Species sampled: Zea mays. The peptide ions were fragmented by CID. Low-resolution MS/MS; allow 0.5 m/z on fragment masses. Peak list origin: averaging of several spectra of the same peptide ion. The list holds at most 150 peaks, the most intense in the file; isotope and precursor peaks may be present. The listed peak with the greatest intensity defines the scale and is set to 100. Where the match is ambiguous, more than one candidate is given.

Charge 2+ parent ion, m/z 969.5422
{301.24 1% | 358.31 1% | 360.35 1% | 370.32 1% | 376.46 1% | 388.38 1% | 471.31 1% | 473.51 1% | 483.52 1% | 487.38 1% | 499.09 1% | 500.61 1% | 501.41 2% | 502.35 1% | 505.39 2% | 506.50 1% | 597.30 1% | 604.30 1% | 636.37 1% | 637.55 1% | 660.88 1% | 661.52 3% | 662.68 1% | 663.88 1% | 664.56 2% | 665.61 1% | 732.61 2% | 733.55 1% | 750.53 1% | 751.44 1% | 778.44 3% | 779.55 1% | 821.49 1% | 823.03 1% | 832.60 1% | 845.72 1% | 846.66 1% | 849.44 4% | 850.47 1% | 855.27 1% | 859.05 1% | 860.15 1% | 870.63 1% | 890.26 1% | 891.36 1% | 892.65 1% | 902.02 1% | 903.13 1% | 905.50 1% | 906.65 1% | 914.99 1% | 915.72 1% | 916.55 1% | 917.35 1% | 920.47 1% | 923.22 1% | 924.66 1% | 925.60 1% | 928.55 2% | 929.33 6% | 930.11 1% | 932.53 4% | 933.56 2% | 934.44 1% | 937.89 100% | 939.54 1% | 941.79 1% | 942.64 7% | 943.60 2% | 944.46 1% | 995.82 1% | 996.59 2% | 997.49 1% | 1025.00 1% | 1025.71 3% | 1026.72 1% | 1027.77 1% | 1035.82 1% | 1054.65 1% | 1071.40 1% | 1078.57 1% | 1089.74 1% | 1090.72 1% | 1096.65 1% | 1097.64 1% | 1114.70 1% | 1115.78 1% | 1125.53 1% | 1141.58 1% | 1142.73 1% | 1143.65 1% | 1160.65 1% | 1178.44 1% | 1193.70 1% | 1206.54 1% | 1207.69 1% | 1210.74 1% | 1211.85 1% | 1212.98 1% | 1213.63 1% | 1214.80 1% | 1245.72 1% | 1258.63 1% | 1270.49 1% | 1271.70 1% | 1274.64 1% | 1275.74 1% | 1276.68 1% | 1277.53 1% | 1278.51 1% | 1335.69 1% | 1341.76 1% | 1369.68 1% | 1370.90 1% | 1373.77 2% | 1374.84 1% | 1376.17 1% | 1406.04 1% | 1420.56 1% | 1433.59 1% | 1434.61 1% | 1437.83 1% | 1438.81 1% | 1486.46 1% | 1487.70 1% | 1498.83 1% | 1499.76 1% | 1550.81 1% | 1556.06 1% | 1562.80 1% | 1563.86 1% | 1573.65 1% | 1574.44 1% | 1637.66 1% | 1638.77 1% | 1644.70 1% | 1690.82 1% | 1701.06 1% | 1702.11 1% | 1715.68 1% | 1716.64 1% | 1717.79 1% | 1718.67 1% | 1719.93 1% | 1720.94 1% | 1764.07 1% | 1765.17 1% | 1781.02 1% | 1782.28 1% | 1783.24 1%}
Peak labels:
y4	661.52
y7 +PLA	942.64
b5	778.44
b6 +A	849.44
y4 isotope	662.68
b5 isotope	779.55
b6 isotope	850.47
y7 isotope	943.60
Peptide call: [TMT6plex]-ASIYNAM[Oxidation]PLAGVEK[TMT6plex]
Probability correct: 0.90
Formula: C81[13C]8H146N18[15N]2O25S
Intensity explained: 11%
Stretches of unproven order: A1-N5, P8-A10, G11-K14